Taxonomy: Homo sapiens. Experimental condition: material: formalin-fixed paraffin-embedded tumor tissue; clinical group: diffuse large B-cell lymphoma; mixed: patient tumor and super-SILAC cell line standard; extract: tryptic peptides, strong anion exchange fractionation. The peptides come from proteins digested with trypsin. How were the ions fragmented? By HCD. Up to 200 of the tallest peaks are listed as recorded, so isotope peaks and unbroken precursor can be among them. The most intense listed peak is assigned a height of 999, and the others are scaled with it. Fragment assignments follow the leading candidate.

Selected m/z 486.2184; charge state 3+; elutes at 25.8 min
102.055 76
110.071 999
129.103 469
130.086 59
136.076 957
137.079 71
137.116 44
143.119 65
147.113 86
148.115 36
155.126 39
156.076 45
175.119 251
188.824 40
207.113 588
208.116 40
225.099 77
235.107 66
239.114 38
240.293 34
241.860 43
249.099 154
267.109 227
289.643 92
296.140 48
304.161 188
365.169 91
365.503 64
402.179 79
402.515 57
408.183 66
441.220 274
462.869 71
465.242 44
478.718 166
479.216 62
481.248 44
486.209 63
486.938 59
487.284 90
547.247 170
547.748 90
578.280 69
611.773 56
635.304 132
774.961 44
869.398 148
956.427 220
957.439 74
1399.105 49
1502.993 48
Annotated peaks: E immonium at 102.055 | H immonium at 110.071 | Y immonium at 136.076 | Y immonium isotope at 137.079 | y1 at 175.119 | a2 at 207.113 | a2 isotope at 208.116 | int. HS at 225.099 | b2 at 235.107 | int. EH-CO at 239.114 | int. EH-H2O at 249.099 | int. EH at 267.109 | y4++ at 289.643 | y2 at 304.161 | y9+++ at 365.169 | y9+++ isotope at 365.503 | y10+++ at 408.183 | y3 at 441.220 | y8++ at 478.718 | y8++ isotope at 479.216 | y9++ at 547.247 | y9++ isotope at 547.748 | y4 at 578.280 | y10++ at 611.773 | y5 at 635.304 | y7 at 869.398 | y8 at 956.427 | y8 isotope at 957.439
What it could be:
* AYEHSAYGHHER [very strong, 99%]
Modifications: none; Explained intensity: 77%; Bonds covered: 9 of 11; Source protein: Msx2-interacting protein (SPEN, Q96T58); Residues: 143-154; Neutral mass: 1455.633 Da; Stretches of unproven order: A1-Y2, A6-Y7